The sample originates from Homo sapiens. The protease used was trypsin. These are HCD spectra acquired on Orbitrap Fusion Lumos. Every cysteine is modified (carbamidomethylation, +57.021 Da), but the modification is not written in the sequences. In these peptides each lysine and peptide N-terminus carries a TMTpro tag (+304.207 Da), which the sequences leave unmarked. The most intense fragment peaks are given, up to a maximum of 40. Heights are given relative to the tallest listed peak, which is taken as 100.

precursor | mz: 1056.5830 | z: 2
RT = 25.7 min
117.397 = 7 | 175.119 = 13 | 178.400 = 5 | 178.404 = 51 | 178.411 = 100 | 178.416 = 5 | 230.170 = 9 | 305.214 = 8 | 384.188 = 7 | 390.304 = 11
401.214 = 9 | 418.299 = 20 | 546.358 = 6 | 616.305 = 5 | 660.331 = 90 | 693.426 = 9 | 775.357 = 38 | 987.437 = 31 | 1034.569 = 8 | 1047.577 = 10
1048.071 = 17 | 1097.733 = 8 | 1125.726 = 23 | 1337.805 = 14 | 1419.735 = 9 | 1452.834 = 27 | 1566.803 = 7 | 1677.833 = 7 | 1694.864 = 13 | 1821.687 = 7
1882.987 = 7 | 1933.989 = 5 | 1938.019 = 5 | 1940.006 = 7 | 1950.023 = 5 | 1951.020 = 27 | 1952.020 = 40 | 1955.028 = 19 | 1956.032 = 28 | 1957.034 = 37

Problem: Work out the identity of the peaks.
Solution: y_1 (175.119) | y_3 (401.214) | y_6 (660.331) | y_7 (775.357) | y_9 (987.437) | y_10 (1419.735) | y_11 (1566.803) | y_12 (1694.864) | b_1 (418.299) | b_2 (546.358) | b_3 (693.426) | b_4 (1125.726) | b_6 (1337.805) | b_7 (1452.834) | y_3-NH3 (384.188) | y_12-NH3 (1677.833) | a_1 (390.304) | a_4 (1097.733) | precursor-H2O²⁺ (1047.577) | precursor-NH3²⁺ (1048.071) | cleaved tag (305.214)

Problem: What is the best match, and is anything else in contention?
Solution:
  IQFKPDDGTTPER, 0.99

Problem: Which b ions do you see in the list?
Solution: b1, b2, b3, b4, b6 and b7.

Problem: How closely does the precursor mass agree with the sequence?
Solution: m/z (calc) = 1056.5827; error = +0.3 ppm.

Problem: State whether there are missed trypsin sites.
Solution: Zero missed sites.

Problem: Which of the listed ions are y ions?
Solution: y1, y3, y6, y7, y9, y10, y11 and y12.